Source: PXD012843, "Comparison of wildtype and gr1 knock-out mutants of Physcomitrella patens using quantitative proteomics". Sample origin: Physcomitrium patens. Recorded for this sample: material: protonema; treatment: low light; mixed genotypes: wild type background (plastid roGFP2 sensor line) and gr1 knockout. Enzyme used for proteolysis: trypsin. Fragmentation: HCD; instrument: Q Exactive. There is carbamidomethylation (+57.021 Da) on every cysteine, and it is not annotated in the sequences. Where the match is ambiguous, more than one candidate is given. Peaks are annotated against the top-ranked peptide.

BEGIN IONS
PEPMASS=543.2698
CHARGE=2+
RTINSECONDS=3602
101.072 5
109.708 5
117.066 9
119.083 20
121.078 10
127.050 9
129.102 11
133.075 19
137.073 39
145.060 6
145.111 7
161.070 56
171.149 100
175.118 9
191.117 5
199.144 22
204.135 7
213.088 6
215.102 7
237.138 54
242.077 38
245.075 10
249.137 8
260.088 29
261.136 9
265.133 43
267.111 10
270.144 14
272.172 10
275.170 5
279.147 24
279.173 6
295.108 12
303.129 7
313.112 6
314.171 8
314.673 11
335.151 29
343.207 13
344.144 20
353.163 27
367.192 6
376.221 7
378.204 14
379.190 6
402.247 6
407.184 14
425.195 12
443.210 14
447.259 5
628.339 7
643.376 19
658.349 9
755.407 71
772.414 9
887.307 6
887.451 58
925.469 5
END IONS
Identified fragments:
117.066 a(2)
127.050 b(2)-H2O
145.060 b(2)
175.118 y(1)
242.077 b(3)-H2O
260.088 b(3)
272.172 y(2)
313.112 b(4)-H2O
343.207 y(3)
378.204 y(7)²⁺
658.349 y(6)
755.407 y(7)
Possible sequences: {"GSDAPDSIAPR": "strong"}
Mass error: +9.3 ppm
Backbone bonds with an ion: 7 of 10
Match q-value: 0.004
Source protein: Acetyl-CoA C-acetyltransferase (LOC112281670, A0A7I4DJY1)
Measured neutral mass: 1084.525 Da
Order not fixed by the main ion series: G1-S2, D6-I8
Apparently also in the isolation window: VVDEVPATAGK (2+), giving b(2) 199.144, y(2) 204.135, y(3) 275.170, b(3) 314.171, y(4) 376.221, b(4) 443.210, y(7) 643.376, y(8) 772.414